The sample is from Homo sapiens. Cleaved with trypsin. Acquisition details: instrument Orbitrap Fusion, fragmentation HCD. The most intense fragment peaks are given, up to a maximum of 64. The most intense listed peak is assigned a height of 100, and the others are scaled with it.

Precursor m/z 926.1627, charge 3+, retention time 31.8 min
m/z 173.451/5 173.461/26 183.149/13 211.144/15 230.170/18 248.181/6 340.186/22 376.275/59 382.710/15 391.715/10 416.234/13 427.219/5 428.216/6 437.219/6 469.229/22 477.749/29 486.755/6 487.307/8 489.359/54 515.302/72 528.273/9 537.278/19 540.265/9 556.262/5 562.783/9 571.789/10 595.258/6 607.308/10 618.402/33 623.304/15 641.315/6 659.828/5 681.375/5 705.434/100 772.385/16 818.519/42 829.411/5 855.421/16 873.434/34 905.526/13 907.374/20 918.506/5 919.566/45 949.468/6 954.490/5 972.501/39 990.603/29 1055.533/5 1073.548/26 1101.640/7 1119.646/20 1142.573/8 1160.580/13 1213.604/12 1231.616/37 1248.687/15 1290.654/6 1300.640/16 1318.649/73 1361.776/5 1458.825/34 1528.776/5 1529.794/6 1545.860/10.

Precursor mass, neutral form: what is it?
By the relation M = (m/z − 1.00728) × 3, M is 2775.466 Da.

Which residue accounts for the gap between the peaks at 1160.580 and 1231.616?
The gap comes to 71.036. The residue that fits is alanine (A), residue mass 71.037.

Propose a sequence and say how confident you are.
[+229.1629]-GEVPC[+57.0215]TVTSASPLEEATLSELK[+229.1629]
Reliability: secure, 99%

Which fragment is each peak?
y1 +K[+229.1629] = 376.275, y2 +L = 489.359, y3 +E = 618.402, y4 +S = 705.434, y5 +L = 818.519, y6 +T = 919.566, y7 +A = 990.603, y8 +E = 1119.646, y9 +E = 1248.687, y10 +L = 1361.776, y11 +P = 1458.825, y12 +S = 1545.860, b2 +[+229.1629]-GE = 416.234, b3 +V = 515.302, b5 +PC[+57.0215] = 772.385, b6 +T = 873.434, b7 +V = 972.501, b8 +T = 1073.548, b9 +S = 1160.580, b10 +A = 1231.616, b11 +S = 1318.649, b13 +PL = 1528.776, y8-H2O = 1101.640, b6-H2O = 855.421, b7-H2O = 954.490, b8-H2O = 1055.533, b9-H2O = 1142.573, b10-H2O = 1213.604, b11-H2O = 1300.640, a3 = 487.307, a11 = 1290.654, int PL-CO = 183.149, int PL = 211.144, int PLE = 340.186, int SPLE = 427.219, int PLEE = 469.229, int PLEEA = 540.265, int PLEEAT = 641.315, whole tag = 230.170

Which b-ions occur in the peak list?
b2, b3, b5, b6, b7, b8, b9, b10, b11 and b13.

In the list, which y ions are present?
y1, y2, y3, y4, y5, y6, y7, y8, y9, y10, y11 and y12.